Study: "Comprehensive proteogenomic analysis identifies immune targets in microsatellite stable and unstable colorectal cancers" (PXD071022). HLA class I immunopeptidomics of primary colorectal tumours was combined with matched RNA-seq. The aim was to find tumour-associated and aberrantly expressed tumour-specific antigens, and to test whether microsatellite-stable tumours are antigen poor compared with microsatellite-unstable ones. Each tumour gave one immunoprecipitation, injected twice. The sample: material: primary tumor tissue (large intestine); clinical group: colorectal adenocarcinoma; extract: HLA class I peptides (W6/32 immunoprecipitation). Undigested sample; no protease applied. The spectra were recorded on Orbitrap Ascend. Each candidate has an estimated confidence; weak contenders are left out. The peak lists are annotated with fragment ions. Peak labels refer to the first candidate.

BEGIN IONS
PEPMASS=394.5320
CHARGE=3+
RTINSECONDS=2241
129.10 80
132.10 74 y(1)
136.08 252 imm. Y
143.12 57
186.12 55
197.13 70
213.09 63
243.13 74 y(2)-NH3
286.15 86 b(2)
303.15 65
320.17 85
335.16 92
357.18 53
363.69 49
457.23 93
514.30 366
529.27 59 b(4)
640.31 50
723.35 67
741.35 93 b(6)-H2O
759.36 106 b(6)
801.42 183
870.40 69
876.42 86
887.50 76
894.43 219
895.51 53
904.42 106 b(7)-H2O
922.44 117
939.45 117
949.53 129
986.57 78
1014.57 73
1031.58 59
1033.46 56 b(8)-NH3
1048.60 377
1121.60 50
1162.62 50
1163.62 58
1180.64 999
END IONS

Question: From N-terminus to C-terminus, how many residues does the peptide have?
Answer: 9 residues long.

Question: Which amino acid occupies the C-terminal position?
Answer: It is leucine or isoleucine (L/I).

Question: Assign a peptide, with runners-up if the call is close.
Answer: REKDTEYQL
Certainty: almost certain, 99%

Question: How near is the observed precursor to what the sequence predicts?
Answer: The calculated m/z is 394.5314, so the error is +1.5 ppm.

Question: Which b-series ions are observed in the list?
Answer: b2, b4 and b6.

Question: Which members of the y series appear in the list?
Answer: y1.